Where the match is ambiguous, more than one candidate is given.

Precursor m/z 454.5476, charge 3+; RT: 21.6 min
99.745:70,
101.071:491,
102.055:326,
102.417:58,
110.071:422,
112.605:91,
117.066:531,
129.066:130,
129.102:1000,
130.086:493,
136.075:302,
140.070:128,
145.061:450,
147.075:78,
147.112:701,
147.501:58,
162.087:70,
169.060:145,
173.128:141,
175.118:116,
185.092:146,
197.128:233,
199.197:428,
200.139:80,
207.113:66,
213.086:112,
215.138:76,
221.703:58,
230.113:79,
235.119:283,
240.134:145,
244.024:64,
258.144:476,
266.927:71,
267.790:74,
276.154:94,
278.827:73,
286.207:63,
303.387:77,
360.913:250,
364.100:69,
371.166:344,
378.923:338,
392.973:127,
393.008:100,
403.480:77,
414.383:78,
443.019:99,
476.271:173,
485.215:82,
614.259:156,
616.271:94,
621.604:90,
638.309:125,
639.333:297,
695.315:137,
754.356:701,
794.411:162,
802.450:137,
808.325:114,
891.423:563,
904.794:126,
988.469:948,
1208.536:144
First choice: SGQTPHDYTVEK (very strong, 99%)
Modifications: none
Molecular formula: C58H88N16O22
Cleavages seen: 8 of 11
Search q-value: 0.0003
From protein: Sorting nexin, putative (A0A3Q0KSM7)
Neutral mass: 1360.621 Da
Residues the ladder does not order: S1-G2, Q3-T4, T9-V10
Labelled peaks:
- 101.071: imm. Q
- 102.055: imm. E
- 110.071: imm. H
- 117.066: a2
- 129.102: y1-H2O
- 130.086: y1-NH3
- 136.075: imm. Y
- 145.061: b2
- 147.112: y1
- 230.113: internal QT
- 235.119: internal PH
- 258.144: y2-H2O
- 276.154: y2
- 476.271: y4
- 614.259: internal PHDYT
- 639.333: y5
- 754.356: y6
- 891.423: y7
- 988.469: y8

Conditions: The sample was sourced from Schistosoma mansoni. The sample: material: esophageal fragment of adult worm; time: adult, 45 days after mouse infection. Proteolysis: trypsin. Acquisition was done on Q Exactive HF.